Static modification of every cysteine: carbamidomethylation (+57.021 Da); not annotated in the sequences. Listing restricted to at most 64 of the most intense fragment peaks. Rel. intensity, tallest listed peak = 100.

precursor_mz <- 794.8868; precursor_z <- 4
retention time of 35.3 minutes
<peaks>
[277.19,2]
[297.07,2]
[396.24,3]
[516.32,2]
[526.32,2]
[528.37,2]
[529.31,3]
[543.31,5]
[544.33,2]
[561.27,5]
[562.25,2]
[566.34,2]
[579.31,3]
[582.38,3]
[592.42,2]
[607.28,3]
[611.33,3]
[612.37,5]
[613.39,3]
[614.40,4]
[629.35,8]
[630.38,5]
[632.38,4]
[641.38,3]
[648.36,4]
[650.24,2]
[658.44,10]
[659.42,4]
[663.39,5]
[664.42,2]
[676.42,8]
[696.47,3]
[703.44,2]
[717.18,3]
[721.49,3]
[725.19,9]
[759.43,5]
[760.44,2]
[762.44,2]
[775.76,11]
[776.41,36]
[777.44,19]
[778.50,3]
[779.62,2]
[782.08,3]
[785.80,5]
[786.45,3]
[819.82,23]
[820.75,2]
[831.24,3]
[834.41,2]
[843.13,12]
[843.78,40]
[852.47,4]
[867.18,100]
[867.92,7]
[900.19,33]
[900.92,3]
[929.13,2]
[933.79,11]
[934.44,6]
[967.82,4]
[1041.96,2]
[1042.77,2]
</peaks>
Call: GGYTTVAAMPNTRPVPDTKEQMEWVQNR, fairly confident, 90%
Molecular formula: C136H214N40O44S2
Calculated monoisotopic mass: 3175.5179 Da
Error: +0.1 ppm
Bond coverage: 9 of 27
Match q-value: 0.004
Fragment annotation: {"516.32": "y4+", "561.27": "b6-H2O+", "562.25": "b6-H2O+ 13C", "579.31": "b6+", "632.38": "b7-H2O+", "650.24": "b7+", "703.44": "b8-H2O+", "721.49": "b8+", "725.19": "y11++", "775.76": "y19+++", "819.82": "y20+++ or b23-H2O+++", "834.41": "b9-H2O+", "843.13": "y21+++", "852.47": "b9+", "867.18": "y22+++", "900.19": "y23+++", "929.13": "y15++", "933.79": "y24+++"}

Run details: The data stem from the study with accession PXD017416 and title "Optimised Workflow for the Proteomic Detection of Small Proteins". Sample: Bacillus subtilis subsp. subtilis str. 168. Peptides were produced with trypsin as the protease. Fragment ions were generated by CID. Fragments were measured at unit resolution, so match them within 0.5 m/z.